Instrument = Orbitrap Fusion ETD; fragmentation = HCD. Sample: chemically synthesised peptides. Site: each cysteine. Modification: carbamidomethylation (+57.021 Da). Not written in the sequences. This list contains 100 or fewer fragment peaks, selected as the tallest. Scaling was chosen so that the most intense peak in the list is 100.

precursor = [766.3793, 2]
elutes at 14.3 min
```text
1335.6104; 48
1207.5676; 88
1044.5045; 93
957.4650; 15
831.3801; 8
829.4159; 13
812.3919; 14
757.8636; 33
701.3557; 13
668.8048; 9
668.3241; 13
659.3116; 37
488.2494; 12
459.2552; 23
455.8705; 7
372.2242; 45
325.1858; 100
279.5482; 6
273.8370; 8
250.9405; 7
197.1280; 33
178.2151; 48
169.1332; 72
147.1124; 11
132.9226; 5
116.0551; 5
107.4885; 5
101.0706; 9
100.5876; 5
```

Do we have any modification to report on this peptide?
The answer is no.

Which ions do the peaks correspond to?
147.1124 [y1], 372.2242 [y3], 459.2552 [y4], 701.3557 [y6], 829.4159 [y7], 957.4650 [y8], 1044.5045 [y9], 1207.5676 [y10], 197.1280 [b2], 325.1858 [b3], 488.2494 [b4], 812.3919 [y7-NH3], 659.3116 [y11-H2O 2+], 169.1332 [a2], 757.8636 [p-NH3 2+], 101.0706 [Imm-Q]

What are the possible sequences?
PVQYSQQQNSPQK 0.99

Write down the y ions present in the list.
y1, y3, y4, y6, y7, y8, y9 and y10.

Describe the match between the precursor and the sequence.
The computed m/z is 766.3786; the error is therefore +0.9 ppm.

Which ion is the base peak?
The peak at m/z 325.1858 comes from b3, that is, the first 3 residues (PVQ), charge 1+.

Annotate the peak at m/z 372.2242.
It is y3 at m/z 372.2242: the last 3 residues (PQK), charge 1+.